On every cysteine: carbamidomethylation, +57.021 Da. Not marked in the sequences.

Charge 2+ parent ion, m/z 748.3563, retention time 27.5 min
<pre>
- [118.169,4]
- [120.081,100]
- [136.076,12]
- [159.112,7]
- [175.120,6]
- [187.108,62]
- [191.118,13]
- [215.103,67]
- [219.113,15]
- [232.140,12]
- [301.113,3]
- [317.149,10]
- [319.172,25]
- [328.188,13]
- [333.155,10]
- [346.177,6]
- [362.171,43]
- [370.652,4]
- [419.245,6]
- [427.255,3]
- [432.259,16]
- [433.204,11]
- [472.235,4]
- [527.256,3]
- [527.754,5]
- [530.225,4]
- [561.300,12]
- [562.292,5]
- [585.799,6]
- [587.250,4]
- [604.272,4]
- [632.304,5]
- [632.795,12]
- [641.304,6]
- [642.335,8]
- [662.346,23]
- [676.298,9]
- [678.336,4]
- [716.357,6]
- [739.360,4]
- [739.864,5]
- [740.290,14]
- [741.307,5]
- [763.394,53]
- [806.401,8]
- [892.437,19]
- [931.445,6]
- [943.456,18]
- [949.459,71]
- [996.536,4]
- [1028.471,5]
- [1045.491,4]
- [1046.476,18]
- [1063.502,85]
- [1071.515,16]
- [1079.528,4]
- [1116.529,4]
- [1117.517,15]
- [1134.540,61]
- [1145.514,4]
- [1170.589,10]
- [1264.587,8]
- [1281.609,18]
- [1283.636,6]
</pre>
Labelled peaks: 120.081 immonium F; 1063.502 y10; 949.459 y9; 215.103 b2; 187.108 a2; 1134.540 y11; 763.394 y7; 362.171 b3; 319.172 y3; 662.346 y6; 892.437 y8; 1046.476 y10-NH3; 1281.609 y12; 432.259 y4; 1117.517 y11-NH3; 219.113 int(FA); 191.118 int(FA-CO); 561.300 y5; 232.140 y2; 632.795 y12-NH3²⁺; 433.204 b4; 333.155 int(FAN); 175.120 y1; 931.445 y9-H2O; 641.304 y12²⁺; 632.304 y12-H2O²⁺; 604.272 b6; 587.250 b6-NH3; 1045.491 y10-H2O; 1116.529 y11-H2O; 530.225 b5-NH3; 301.113 int(NGE)
Potential peptides:
#1 DVFANGETTELSGR, probability 99%
Modifications: none; Molecular formula: C62H98N18O25; Error: +2.0 ppm; Matched intensity: 78%; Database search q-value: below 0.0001; Neutral mass: 1494.698 Da; Residues whose order the peaks leave open: D1-V2

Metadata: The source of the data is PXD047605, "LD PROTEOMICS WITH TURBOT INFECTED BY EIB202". The sample comes from Scophthalmus maximus. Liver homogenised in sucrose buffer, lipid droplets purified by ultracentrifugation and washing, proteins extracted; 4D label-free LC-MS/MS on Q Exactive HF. The sample: material: liver lipid droplets; time: 48 hours post-injection; treatment: PBS injection (control). The sample was digested using trypsin. Acquisition details: instrument Q Exactive HF, fragmentation HCD.